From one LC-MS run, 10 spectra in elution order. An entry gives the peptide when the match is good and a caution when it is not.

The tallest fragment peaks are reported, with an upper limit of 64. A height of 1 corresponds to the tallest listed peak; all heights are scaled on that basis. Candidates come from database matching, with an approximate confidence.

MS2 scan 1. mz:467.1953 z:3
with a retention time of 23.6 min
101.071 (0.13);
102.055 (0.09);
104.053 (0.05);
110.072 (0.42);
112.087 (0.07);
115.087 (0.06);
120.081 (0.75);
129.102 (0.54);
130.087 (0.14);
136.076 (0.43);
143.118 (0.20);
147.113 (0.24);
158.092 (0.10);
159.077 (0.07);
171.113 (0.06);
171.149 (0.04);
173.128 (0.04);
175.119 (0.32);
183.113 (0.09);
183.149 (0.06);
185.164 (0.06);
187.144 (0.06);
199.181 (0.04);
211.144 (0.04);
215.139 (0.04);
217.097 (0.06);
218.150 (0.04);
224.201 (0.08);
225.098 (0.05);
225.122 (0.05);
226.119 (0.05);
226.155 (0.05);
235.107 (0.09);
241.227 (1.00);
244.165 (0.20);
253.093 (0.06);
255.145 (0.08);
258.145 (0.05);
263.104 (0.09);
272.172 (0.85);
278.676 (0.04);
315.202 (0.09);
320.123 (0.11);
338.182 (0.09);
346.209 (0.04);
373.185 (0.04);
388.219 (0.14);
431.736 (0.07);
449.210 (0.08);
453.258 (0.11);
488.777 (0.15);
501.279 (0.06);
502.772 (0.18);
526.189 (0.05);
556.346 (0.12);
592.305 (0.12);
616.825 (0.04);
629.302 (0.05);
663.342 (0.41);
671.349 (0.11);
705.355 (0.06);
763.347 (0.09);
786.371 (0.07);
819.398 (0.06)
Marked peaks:
175.12	y1
338.18	y2
629.30	y4
526.19	b5
158.09	y1-NH3
449.21	y3-NH3
159.08	a2
101.07	imm(Q)
104.05	imm(M)
110.07	imm(H)
112.09	imm(R-NH3)
136.08	imm(Y)
Proposed peptide: N[+0.9840]ADHSMNYQYR (prob. 50%); else NADHSMN[+0.9840]YQYR (prob. 5%)
These differ only in where the modification sits.
Neutral mass: 1398.564 Da

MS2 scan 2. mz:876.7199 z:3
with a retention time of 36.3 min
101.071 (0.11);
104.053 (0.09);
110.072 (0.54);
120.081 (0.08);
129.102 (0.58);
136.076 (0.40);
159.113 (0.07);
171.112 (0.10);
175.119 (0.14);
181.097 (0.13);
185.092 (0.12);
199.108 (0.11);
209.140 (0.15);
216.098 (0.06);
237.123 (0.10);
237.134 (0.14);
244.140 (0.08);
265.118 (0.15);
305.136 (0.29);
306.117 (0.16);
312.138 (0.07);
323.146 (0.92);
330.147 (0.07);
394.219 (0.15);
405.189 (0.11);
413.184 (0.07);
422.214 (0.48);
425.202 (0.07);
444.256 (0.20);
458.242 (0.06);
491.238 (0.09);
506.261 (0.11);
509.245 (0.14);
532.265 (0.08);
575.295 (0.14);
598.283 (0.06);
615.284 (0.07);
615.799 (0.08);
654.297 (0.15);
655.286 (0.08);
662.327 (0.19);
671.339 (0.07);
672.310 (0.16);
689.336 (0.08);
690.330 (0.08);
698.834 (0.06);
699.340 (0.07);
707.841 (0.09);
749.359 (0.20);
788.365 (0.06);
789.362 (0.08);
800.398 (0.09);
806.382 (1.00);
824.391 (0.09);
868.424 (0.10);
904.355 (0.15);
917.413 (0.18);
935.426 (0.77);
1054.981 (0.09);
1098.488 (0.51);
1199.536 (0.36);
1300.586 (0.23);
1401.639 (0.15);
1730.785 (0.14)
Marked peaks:
175.12	y1
904.36	y8
323.15	b3
422.21	b4
509.25	b5
672.31	b6
800.40	b7
615.80	b11++
244.14	y2-H3PO4
444.26	y4-H3PO4
575.30	y5-H3PO4
662.33	y6-H3PO4
749.36	y7-H3PO4
806.38	y8-H3PO4
935.43	y9-H3PO4
1098.49	y10-H3PO4
1199.54	y11-H3PO4
1300.59	y12-H3PO4
1401.64	y13-H3PO4
1730.79	y16-H3PO4
1054.98	y19-H3PO4++
305.14	b3-H2O
306.12	b3-NH3
405.19	b4-NH3
491.24	b5-H2O
654.30	b6-H2O
655.29	b6-NH3
707.84	b13-H2O++
394.22	a4
171.11	internal-PT-CO
181.10	internal-PT-H2O
199.11	internal-PT
209.14	internal-HV-CO
237.12	internal-TY-CO
237.13	internal-HV
265.12	internal-TY
312.14	internal-PTM-H2O
330.15	internal-PTM
458.24	internal-KPTM
104.05	imm(M)
110.07	imm(H)
136.08	imm(Y)
Proposed peptide: ANHVSYKPTMTTTYEGSSMSLS[+79.9663]R (prob. 85%); else ANHVSYKPTMTTTYEGSSMS[+79.9663]LSR (prob. 15%)
These differ only in where the modification sits.
Formula: C107H171N30O41PS2; Precursor mass error: -0.7 ppm; Neutral mass: 2627.138 Da

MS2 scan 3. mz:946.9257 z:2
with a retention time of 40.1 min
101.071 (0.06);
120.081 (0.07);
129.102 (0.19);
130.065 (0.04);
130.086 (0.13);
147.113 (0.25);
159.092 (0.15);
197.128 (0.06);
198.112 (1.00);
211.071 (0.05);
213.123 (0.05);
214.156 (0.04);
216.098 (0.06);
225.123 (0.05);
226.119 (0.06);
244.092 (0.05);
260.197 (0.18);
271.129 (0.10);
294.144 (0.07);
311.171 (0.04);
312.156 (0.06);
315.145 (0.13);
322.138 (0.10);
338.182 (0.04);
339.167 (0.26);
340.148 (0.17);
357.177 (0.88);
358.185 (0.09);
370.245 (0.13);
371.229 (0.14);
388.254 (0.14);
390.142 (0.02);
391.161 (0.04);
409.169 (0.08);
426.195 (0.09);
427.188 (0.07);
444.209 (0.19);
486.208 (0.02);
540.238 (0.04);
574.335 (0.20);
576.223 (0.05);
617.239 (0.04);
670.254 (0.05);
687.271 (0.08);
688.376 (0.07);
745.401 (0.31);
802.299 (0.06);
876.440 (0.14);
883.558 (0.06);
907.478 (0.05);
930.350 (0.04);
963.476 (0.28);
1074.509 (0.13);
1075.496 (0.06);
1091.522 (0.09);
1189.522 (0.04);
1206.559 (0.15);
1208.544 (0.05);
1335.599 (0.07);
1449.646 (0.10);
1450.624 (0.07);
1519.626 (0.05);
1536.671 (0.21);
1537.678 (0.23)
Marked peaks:
147.11	y1
260.20	y2
388.25	y3
574.34	y4
688.38	y5
745.40	y6
876.44	y7
963.48	y8
1091.52	y9
1206.56	y10
1335.60	y11
1449.65	y12
1536.67	y13
357.18	b2
444.21	b3
129.10	y1-H2O
130.09	y1-NH3
370.25	y3-H2O
371.23	y3-NH3
1074.51	y9-NH3
1189.52	y10-NH3
339.17	b2-H2O
340.15	b2-NH3
426.20	b3-H2O
427.19	b3-NH3
540.24	b4-H2O
216.10	internal-QS
244.09	internal-NE
315.15	internal-WQ
390.14	internal-SMGN
486.21	internal-GNWQ
101.07	imm(Q)
159.09	imm(W)
1537.68	y13 isotope
Proposed peptide: NK[+114.0317]SNEDQSMGNWQIK (prob. 90%)
Formula: C78H121N23O30S; Precursor mass error: -0.1 ppm; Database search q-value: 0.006; Neutral mass: 1891.837 Da

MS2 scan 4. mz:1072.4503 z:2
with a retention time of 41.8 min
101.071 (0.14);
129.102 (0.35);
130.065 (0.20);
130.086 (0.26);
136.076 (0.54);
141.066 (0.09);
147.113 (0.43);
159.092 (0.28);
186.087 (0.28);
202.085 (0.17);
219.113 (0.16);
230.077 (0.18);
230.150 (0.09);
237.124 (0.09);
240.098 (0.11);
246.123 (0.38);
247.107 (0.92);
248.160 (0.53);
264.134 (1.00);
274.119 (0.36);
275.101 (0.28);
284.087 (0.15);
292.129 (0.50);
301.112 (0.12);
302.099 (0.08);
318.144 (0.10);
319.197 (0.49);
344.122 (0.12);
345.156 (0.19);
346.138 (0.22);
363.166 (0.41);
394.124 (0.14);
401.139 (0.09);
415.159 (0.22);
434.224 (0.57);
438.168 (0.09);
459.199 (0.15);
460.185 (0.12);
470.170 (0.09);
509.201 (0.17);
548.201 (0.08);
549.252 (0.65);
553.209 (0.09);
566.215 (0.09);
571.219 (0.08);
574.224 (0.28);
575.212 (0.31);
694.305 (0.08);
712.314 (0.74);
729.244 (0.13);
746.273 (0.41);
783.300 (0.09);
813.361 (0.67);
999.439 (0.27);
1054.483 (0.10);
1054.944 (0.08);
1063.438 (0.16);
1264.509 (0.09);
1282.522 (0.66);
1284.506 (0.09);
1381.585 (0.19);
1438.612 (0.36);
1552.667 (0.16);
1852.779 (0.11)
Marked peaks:
147.11	y1
248.16	y2
319.20	y3
434.22	y4
549.25	y5
712.31	y6
813.36	y7
999.44	y8
1282.52	y11
1381.59	y12
1438.61	y13
1552.67	y14
292.13	b2
363.17	b3
129.10	y1-H2O
130.09	y1-NH3
230.15	y2-H2O
694.31	y6-H2O
1264.51	y11-H2O
274.12	b2-H2O
275.10	b2-NH3
345.16	b3-H2O
346.14	b3-NH3
459.20	b4-H2O
460.19	b4-NH3
574.22	b5-H2O
575.21	b5-NH3
746.27	b7-NH3
101.07	a1
264.13	a2
1063.44	precursor-H2O++
186.09	internal-AN
230.08	internal-ND
284.09	internal-D[-18.0106]GE
301.11	internal-AND
302.10	internal-DDA
344.12	internal-NDN
394.12	internal-YDD
401.14	internal-NDNG
415.16	internal-ANDN
470.17	internal-D[-18.0106]GEW
136.08	imm(Y)
159.09	imm(W)
Proposed peptide: QYANDNGVD[-18.0106]GEWTYDDATK (prob. 65%); else QYANDNGVDGE[-18.0106]WTYDDATK (prob. 25%)
These differ only in where the modification sits.
Neutral mass: 2142.886 Da

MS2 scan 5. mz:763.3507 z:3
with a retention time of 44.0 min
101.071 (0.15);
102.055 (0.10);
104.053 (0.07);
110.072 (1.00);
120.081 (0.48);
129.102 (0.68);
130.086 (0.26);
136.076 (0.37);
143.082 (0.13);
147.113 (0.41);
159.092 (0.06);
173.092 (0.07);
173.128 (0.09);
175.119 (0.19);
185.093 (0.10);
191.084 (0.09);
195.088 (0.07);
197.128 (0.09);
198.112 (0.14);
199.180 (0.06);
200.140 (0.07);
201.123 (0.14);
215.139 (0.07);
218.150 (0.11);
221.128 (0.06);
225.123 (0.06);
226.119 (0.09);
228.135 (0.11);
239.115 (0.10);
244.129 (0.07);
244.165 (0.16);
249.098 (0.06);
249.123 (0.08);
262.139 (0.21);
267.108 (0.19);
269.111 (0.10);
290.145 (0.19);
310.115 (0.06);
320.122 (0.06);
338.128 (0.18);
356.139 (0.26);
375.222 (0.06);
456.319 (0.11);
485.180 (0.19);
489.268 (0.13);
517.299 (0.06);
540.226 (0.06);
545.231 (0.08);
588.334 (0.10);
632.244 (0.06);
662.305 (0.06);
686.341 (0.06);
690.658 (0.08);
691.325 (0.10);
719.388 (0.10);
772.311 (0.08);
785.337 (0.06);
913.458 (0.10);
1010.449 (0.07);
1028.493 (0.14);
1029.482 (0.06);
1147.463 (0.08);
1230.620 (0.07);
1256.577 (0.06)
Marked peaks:
147.11	y1
262.14	y2
375.22	y3
489.27	y4
588.33	y5
719.39	y6
913.46	y8
1028.49	y9
1256.58	y11
690.66	y17+++
356.14	b3
485.18	b4
632.24	b5
1147.46	b9
785.34	b13++
129.10	y1-H2O
130.09	y1-NH3
244.13	y2-H2O
338.13	b3-H2O
772.31	b7-H2O
191.08	a2
195.09	internal-GH
200.14	internal-NL-CO
228.14	internal-NL
239.12	internal-HE-CO
249.10	internal-HE-H2O
267.11	internal-HE
310.12	internal-DGH
102.06	imm(E)
104.05	imm(M)
110.07	imm(H)
120.08	imm(F)
Proposed peptide: SMHEFSAK[+114.0317]DIDGHMVNLDK (prob. 90%)
Formula: C97H150N26O34S2; Precursor mass error: +2.3 ppm; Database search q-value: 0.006; Neutral mass: 2287.030 Da

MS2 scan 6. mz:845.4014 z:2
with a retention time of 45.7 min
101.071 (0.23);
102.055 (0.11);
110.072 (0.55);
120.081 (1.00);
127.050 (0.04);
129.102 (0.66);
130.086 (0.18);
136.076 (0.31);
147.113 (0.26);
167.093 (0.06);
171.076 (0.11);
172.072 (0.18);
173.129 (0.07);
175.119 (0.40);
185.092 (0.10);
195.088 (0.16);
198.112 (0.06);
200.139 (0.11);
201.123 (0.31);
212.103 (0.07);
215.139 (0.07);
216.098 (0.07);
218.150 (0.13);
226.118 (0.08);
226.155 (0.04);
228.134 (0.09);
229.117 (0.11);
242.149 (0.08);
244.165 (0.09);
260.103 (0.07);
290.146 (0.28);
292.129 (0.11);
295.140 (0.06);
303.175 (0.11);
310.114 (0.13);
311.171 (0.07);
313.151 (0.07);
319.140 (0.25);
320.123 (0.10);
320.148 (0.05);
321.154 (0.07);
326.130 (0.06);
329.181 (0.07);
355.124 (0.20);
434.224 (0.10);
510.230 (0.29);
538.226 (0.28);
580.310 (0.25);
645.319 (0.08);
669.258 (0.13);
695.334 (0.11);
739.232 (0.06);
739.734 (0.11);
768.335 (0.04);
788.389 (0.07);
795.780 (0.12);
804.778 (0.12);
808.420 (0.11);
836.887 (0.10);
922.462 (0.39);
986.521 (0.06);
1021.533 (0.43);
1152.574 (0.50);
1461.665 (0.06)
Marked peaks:
175.12	y1
580.31	y3
695.33	y4
808.42	y5
922.46	y6
1021.53	y7
1152.57	y8
645.32	y9++
229.12	b2
538.23	b5
768.34	b7
321.15	y2-NH3
201.12	a2
510.23	a5
836.89	precursor-NH3++
310.11	internal-DGH
326.13	internal-GHM
110.07	imm(H)
136.08	imm(Y)
Proposed peptide: DIDGHMVNLDK[+114.0317]YR (prob. 90%)
Formula: C72H112N20O25S; Precursor mass error: +3.2 ppm; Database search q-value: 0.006; Neutral mass: 1688.788 Da

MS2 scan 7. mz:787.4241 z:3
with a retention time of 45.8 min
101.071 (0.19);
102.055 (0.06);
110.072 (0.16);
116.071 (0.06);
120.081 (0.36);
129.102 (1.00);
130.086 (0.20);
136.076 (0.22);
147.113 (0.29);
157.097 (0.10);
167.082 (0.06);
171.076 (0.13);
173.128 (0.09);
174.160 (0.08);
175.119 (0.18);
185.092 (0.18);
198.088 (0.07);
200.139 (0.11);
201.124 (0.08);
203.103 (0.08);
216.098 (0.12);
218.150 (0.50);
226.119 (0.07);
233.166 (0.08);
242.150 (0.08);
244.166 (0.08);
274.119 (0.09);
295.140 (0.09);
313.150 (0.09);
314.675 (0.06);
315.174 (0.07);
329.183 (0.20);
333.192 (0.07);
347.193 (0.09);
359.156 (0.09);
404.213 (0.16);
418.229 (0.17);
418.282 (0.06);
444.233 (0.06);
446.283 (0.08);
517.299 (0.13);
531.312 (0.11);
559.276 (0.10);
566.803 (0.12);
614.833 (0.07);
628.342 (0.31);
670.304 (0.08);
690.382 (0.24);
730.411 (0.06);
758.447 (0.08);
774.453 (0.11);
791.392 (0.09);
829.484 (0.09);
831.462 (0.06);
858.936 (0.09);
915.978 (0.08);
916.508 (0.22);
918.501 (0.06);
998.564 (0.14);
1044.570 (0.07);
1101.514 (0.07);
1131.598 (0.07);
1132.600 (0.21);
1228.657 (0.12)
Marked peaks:
175.12	y1
1044.57	y10
1131.60	y11
1228.66	y12
614.83	y12++
1132.60	b10
233.17	a2
120.08	imm(F)
Proposed peptide: IFLITLDNSDPSLKSGNGIP[+15.9949]SR (prob. 30%)
Neutral mass: 2359.250 Da

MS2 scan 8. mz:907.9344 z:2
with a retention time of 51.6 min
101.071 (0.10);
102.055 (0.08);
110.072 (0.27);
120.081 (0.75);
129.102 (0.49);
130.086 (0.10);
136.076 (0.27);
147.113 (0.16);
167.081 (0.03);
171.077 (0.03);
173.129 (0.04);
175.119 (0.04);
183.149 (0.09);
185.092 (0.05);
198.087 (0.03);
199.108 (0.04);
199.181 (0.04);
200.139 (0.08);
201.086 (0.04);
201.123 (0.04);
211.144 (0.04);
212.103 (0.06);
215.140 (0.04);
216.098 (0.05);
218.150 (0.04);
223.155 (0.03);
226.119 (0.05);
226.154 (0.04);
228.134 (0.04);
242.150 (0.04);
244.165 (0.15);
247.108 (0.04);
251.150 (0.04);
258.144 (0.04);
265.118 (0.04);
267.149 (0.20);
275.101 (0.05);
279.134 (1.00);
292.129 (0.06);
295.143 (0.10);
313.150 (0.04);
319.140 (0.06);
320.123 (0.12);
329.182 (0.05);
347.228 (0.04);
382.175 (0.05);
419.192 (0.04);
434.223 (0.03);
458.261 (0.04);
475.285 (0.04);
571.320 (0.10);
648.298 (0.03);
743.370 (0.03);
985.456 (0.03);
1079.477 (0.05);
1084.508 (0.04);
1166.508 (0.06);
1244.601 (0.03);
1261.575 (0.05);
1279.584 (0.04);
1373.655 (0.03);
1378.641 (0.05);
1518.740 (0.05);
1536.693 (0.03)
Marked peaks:
279.13	y2
295.14	b2
382.18	b3
1079.48	b10
1166.51	b11
1279.58	b12
419.19	y4-H2O
1261.58	b12-H2O
267.15	a2
173.13	internal-SL-CO
199.11	internal-TP
201.12	internal-SL
258.14	internal-VGT
102.06	imm(E)
110.07	imm(H)
120.08	imm(F)
136.08	imm(Y)
Proposed peptide: FFSSETTAAHSLVGTPY (prob. 80%)
Neutral mass: 1813.854 Da

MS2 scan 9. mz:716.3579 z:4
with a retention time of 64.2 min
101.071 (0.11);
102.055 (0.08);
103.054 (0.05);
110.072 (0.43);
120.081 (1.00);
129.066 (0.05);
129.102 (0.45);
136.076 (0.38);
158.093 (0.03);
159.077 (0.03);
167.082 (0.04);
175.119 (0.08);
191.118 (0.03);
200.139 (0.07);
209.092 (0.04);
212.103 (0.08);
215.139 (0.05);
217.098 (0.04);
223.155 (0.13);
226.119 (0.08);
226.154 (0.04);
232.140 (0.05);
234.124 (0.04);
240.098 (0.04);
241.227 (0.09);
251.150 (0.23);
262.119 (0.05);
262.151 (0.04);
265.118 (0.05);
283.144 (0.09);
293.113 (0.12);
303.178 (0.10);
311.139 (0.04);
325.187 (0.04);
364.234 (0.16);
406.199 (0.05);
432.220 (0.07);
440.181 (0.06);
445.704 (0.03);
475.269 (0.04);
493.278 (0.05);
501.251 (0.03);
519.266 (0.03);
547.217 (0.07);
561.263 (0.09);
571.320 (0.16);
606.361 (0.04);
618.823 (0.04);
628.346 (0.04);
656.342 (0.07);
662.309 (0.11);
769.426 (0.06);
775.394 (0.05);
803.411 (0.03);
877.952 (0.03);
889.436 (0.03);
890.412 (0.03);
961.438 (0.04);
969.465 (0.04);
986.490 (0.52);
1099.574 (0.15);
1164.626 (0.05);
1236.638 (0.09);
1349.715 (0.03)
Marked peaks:
175.12	y1
303.18	y2
432.22	y3
561.26	y4
662.31	y5
775.39	y6
889.44	y7
986.49	y8
1099.57	y9
1236.64	y10
618.82	y10++
1349.72	y11
877.95	y14++
262.12	b2
445.70	b7++
961.44	b8
158.09	y1-NH3
969.47	y8-NH3
501.25	b4-H2O
234.12	a2
212.10	internal-PN
215.14	internal-LT
223.16	internal-LH-CO
251.15	internal-LH
265.12	internal-YE-CO
283.14	internal-FY-CO
293.11	internal-YE
311.14	internal-FY
325.19	internal-LPN
364.23	internal-ILH
406.20	internal-YEI
440.18	internal-FYE
493.28	internal-EILH
101.07	imm(Q)
102.06	imm(E)
110.07	imm(H)
120.08	imm(F)
136.08	imm(Y)
Proposed peptide: FNKEQQN[+0.9840]AFYEILHLPNLTEEQR (prob. 75%); else FNKEQQ[+0.9840]NAFYEILHLPNLTEEQR (prob. 10%); else FNKEQ[+0.9840]QNAFYEILHLPNLTEEQR (prob. 10%)
These differ only in where the modification sits.
Neutral mass: 2861.402 Da

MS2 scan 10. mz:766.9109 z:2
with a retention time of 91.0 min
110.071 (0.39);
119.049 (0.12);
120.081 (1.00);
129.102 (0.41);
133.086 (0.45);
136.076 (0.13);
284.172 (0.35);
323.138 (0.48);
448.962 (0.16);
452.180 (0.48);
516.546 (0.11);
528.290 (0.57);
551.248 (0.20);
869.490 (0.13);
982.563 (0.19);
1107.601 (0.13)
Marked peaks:
284.17	y2
528.29	y4
869.49	y7
982.56	y8
323.14	b2
452.18	b3
551.25	b4
129.10	y1-H2O
110.07	imm(H)
120.08	imm(F)
Proposed peptide: [+27.9949]-FFEVILIDPFHK (prob. 80%)
Neutral mass: 1531.807 Da

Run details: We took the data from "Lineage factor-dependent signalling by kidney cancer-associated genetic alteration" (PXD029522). The sample was obtained from Homo sapiens. Experimental condition: material: cells; health: clear cell renal cell carcinoma; treatment: anti-HIF2A pull-down. Peptides were produced with trypsin as the protease. The mass spectrometer used was Q Exactive, with HCD as the fragmentation method.